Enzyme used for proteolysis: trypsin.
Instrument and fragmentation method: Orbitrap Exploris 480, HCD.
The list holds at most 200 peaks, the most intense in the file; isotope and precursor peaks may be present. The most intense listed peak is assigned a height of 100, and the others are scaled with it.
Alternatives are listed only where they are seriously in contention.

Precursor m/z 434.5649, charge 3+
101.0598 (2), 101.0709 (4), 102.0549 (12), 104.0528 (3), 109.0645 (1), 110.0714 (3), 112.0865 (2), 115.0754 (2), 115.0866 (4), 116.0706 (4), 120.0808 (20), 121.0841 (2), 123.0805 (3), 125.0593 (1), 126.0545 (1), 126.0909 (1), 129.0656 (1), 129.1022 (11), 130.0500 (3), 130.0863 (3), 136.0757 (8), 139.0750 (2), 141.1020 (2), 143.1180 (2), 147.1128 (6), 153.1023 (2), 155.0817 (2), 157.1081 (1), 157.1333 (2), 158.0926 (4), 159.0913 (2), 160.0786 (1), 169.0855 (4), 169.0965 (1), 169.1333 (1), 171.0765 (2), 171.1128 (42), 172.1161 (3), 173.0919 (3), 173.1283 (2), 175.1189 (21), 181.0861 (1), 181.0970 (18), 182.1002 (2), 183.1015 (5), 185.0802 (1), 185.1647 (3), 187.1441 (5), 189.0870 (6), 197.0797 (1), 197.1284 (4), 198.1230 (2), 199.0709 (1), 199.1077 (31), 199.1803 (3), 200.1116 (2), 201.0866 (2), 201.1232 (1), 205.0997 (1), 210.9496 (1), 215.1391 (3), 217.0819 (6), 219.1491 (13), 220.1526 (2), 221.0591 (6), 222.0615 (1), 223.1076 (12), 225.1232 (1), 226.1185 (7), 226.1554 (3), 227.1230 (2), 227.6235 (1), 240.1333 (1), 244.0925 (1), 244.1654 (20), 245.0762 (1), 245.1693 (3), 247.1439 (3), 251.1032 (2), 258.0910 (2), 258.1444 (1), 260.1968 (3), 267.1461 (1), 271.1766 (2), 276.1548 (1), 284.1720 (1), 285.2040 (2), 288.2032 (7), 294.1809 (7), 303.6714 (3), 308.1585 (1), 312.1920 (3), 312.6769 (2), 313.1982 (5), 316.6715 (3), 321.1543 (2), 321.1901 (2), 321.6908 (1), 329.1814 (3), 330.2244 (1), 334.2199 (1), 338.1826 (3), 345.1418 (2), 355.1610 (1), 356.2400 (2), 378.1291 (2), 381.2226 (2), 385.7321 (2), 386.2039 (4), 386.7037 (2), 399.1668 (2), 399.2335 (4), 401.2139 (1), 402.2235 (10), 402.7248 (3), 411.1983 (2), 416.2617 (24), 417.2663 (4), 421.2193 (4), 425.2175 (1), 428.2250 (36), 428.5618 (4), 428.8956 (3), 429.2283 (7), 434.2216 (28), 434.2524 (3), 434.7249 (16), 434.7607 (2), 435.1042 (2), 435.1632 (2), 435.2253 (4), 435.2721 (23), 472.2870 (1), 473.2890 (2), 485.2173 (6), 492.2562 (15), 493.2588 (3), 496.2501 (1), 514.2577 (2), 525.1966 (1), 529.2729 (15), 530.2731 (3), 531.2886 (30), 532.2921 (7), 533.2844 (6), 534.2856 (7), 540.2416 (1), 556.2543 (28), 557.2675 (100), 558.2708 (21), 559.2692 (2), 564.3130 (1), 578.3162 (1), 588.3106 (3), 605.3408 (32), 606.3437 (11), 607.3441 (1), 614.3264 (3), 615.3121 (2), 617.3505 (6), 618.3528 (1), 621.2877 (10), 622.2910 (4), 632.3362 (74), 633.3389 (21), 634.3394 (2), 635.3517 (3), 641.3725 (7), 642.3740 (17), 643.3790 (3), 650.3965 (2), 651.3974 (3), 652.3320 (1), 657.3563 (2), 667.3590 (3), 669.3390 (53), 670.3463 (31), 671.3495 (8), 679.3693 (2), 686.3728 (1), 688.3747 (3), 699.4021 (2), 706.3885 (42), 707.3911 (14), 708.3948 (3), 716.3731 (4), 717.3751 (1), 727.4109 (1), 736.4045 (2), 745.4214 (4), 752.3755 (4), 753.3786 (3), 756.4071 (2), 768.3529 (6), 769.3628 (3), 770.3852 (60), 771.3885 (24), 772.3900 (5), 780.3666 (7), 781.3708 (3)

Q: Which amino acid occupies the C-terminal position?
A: R (arginine).

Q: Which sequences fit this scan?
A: RGVDEITDQLR
Estimated confidence: near certain
Alternative assignments: none found

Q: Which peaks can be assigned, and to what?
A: imm Q (101.0709); imm E (102.0549); imm R-NH3 (112.0865); y1-H2O (157.1081); y1-NH3 (158.0926); y1 (175.1189); y2-NH3 (271.1766); a3 (285.2040); y2 (288.2032); y5-NH3 2+ (308.1585); b3 (313.1982); y5 2+ (316.6715); TDQ internal (345.1418); b7 2+ (386.2039); b7 2+ 13C (386.7037); y3-NH3 (399.2335); b4-NH3 (411.1983); y3 (416.2617); y3 13C (417.2663); b4 (428.2250); b4 13C (429.2283); y4-NH3 (514.2577); a5 (529.2729); a5 13C (530.2731); y4 (531.2886); y4 13C (532.2921); b5-NH3 (540.2416); b5 (557.2675); b5 13C (558.2708); b5 13C2 (559.2692); y5-H2O (614.3264); y5-NH3 (615.3121); y5 (632.3362); y5 13C (633.3389); y5 13C2 (634.3394); y6-H2O (727.4109); y6 (745.4214)